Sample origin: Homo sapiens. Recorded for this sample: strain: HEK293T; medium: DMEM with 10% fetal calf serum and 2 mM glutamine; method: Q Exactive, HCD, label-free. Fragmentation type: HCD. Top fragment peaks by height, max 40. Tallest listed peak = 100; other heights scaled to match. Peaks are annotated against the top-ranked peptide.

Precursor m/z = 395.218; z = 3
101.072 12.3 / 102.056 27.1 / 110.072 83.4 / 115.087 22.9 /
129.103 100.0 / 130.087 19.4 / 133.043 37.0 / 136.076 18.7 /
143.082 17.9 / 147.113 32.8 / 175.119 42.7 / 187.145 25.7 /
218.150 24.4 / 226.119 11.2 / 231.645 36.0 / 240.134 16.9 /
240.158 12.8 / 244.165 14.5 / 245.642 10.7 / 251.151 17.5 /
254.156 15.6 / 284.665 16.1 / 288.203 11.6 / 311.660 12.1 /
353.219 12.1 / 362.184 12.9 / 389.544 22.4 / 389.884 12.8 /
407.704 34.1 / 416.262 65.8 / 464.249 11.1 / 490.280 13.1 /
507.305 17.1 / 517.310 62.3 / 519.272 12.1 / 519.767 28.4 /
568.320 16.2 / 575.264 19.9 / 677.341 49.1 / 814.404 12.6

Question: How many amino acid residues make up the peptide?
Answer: Length: 10 residues.

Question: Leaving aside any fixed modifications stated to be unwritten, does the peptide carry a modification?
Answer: Yes, the peptide has carbamidomethylation on C5.

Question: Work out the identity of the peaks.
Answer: 101.072 is imm. Q | 110.072 is imm. H | 133.043 is imm. C(cam) | 175.119 is y1 | 240.134 is b2-NH3 | 245.642 is b4-NH3++ | 251.151 is int LH | 254.156 is b4++ | 288.203 is y2 | 353.219 is b3-NH3 | 389.544 is parent-NH3+++ | 407.704 is y7++ | 416.262 is y4 | 464.249 is y8++ | 490.280 is b4-NH3 | 507.305 is b4 | 517.310 is y5 | 519.272 is y9-H2O++ | 519.767 is y9-NH3++ | 677.341 is y6 | 814.404 is y7

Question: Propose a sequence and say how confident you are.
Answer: KQLHC[+57.0215]TGALR
Conf.: firm

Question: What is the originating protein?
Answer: Prolyl hydroxylase EGLN3 (EGLN3, Q9H6Z9), residues 48 to 57.

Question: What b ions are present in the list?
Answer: b4.

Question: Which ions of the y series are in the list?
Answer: y1, y2, y4, y5, y6, y7 and y8.